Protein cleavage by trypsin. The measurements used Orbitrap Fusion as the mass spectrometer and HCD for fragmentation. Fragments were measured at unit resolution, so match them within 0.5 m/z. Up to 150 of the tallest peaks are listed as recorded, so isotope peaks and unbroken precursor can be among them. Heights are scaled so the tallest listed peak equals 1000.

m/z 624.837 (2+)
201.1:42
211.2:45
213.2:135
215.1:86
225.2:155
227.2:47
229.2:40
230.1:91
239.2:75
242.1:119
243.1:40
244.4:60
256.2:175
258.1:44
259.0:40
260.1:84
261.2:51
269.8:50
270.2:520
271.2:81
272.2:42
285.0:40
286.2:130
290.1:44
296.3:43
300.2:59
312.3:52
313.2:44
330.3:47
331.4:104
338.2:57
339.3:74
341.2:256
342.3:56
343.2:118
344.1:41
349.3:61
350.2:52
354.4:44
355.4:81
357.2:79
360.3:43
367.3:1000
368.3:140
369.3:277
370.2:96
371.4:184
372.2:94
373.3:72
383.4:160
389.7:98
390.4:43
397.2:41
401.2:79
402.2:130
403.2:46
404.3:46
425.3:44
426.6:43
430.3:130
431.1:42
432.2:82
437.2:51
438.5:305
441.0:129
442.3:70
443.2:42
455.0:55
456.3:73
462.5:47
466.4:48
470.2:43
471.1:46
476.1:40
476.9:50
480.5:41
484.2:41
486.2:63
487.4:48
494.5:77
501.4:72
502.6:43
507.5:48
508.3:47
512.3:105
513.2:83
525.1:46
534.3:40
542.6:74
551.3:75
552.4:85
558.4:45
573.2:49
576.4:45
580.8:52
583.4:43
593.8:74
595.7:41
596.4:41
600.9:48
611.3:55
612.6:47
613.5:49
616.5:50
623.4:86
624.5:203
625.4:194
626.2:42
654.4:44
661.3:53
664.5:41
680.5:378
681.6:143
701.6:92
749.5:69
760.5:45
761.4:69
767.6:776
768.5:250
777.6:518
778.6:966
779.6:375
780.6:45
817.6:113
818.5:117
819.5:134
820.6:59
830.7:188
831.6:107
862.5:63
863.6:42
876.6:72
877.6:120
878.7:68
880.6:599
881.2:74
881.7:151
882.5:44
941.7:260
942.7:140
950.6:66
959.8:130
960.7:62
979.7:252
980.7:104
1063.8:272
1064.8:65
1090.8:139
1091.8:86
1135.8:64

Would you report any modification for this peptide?
None.

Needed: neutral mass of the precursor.
1247.659 Da, from (m/z − 1.00728) × 2.

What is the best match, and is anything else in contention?
IGVVLSGGQAPGGH (confidence 99%)

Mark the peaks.
| m/z | ion |
|---|---|
| 213.2 | y2 |
| 270.2 | y3 or b3 |
| 367.3 | y4 |
| 368.3 | y4+i |
| 369.3 | b4 |
| 370.2 | b4+i |
| 438.5 | y5 |
| 441.0 | y10^2 |
| 680.5 | y8 |
| 681.6 | y8+i |
| 749.5 | y9-18 |
| 767.6 | y9 |
| 768.5 | y9+i |
| 862.5 | y10-18 |
| 880.6 | y10 |
| 979.7 | y11 or b11 |
| 1135.8 | y13 |

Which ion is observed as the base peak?
mz=367.3; ion=y4; description=the last 4 residues (PGGH), charge 1+